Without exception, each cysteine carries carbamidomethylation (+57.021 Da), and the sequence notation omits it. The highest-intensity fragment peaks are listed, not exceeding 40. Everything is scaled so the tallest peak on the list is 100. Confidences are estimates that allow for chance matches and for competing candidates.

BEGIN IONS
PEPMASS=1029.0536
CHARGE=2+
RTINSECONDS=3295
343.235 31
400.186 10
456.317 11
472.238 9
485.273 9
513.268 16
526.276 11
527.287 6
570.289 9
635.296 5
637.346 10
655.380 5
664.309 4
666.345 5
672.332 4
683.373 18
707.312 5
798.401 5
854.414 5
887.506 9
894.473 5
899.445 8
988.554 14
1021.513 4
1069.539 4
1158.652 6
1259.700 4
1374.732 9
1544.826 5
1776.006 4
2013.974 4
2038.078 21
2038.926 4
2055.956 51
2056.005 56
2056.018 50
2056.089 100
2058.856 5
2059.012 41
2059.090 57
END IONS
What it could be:
1) GLNDLGLDTGITCSAIIPVK (0.99)
Mods: only the fixed ones | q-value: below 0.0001 | Observed mass: 2056.093 Da
Identified fragments: 343.24 -> y3+, 400.19 -> b4+, 456.32 -> y4+, 485.27 -> a5+, 513.27 -> b5+, 570.29 -> b6+, 655.38 -> a7+, 666.35 -> b7-NH3+, 683.37 -> b7+, 798.40 -> b8+, 887.51 -> y8+, 899.45 -> b9+, 988.55 -> y9+, 1069.54 -> b11+, 1158.65 -> y11+, 1259.70 -> y12+, 1374.73 -> y13+, 1544.83 -> y15+

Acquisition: Sample species: Chryseobacterium nematophagum. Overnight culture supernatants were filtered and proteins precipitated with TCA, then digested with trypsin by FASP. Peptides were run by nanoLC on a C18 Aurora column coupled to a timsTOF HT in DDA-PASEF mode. Sample conditions: material: culture supernatant (secreted proteins); time: overnight culture; extract: TCA precipitation. Digestion: trypsin. Which instrument? timsTOF HT.